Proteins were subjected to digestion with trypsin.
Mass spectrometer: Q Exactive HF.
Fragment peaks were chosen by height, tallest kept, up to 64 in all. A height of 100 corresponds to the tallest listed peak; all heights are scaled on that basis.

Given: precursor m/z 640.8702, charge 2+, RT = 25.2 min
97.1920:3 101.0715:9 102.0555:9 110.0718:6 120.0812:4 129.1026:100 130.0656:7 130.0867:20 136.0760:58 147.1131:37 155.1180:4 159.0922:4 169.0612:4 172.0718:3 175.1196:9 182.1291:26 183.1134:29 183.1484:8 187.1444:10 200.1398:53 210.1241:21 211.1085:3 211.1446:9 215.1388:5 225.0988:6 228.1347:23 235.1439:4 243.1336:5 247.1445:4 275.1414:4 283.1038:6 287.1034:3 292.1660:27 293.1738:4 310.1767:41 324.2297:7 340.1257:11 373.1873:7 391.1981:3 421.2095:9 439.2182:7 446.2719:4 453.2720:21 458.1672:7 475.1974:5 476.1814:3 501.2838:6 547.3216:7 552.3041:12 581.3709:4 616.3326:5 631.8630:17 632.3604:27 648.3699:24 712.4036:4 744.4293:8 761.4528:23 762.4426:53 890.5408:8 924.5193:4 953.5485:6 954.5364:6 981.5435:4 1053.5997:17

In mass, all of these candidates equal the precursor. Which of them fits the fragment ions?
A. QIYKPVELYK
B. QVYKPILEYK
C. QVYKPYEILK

QVYKPILEYK, candidate B. b and y ion matches: 3 for A, 9 for B and 6 for C.

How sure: very strong, 99%
Annotation: 101.0715 a1, 102.0555 imm E, 129.1026 y1-H2O, 130.0867 y1-NH3, 136.0760 imm Y, 147.1131 y1, 183.1484 int(PI-CO), 200.1398 a2, 210.1241 b2-H2O, 211.1085 b2-NH3, 211.1446 int(PI), 215.1388 int(LE-CO), 228.1347 b2, 243.1336 int(LE), 292.1660 y2-H2O, 310.1767 y2, 324.2297 int(PIL), 373.1873 b3-H2O, 391.1981 b3, 421.2095 y3-H2O, 439.2182 y3, 453.2720 int(PILE), 501.2838 b4-H2O, 552.3041 y4, 616.3326 int(PILEY), 631.8630 p-H2O^2, 632.3604 p-NH3^2, 712.4036 b6-NH3, 744.4293 y6-H2O, 762.4426 y6, 890.5408 y7, 953.5485 b8-H2O, 954.5364 b8-NH3, 1053.5997 y8